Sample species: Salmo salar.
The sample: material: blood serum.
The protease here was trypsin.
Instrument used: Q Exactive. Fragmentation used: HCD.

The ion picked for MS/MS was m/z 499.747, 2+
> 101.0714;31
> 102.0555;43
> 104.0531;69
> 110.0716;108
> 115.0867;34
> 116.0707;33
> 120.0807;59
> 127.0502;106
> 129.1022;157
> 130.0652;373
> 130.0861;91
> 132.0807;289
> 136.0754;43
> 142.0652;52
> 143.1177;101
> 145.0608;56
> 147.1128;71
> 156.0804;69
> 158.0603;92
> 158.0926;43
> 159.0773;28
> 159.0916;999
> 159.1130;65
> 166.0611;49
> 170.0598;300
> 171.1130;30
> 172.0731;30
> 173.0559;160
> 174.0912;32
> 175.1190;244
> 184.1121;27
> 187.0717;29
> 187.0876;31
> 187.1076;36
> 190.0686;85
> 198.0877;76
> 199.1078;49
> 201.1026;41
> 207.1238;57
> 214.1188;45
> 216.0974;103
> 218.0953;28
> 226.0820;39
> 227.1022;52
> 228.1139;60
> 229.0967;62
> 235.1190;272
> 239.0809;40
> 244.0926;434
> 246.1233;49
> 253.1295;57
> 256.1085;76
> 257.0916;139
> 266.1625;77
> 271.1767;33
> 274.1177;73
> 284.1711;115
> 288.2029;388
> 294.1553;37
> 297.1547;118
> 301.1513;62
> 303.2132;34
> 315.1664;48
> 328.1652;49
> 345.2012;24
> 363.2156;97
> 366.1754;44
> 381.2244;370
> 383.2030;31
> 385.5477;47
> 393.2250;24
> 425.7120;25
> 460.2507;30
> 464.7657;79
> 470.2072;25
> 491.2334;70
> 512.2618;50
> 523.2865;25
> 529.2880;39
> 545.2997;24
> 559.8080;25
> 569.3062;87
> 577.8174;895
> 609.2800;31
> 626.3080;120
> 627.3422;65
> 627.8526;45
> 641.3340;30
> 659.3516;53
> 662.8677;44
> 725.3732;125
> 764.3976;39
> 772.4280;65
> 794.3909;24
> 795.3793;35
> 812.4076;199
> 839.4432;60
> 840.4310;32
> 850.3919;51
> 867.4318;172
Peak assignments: 147.1128 is y1+ | 284.1711 is y2+ | 381.2244 is y3+ | 512.2618 is y4+ | 626.3080 is y5+ | 725.3732 is y6+ | 812.4076 is y7+ | 274.1177 is b2+ | 129.1022 is y1-H2O+ | 130.0861 is y1-NH3+ | 266.1625 is y2-H2O+ | 363.2156 is y3-H2O+ | 609.2800 is y5-NH3+ | 794.3909 is y7-H2O+ | 795.3793 is y7-NH3+ | 256.1085 is b2-H2O+ | 470.2072 is b4-NH3+ | 246.1233 is a2+ | 491.2334 is precursor-NH3++ | 301.1513 is int. SVN | 104.0531 is imm M | 110.0716 is imm H | 159.0916 is imm W
Proposed sequence: WSVNMPHK
ID confidence: 0.99
Modified residues: none
Explained intensity: 31%
Bonds covered: 7 of 7
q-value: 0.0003
From protein: Hepatocyte growth factor-like protein isoform X1 (LOC106566001, A0A1S3LE48)
Position in protein: 414-421
Organism: Salmo salar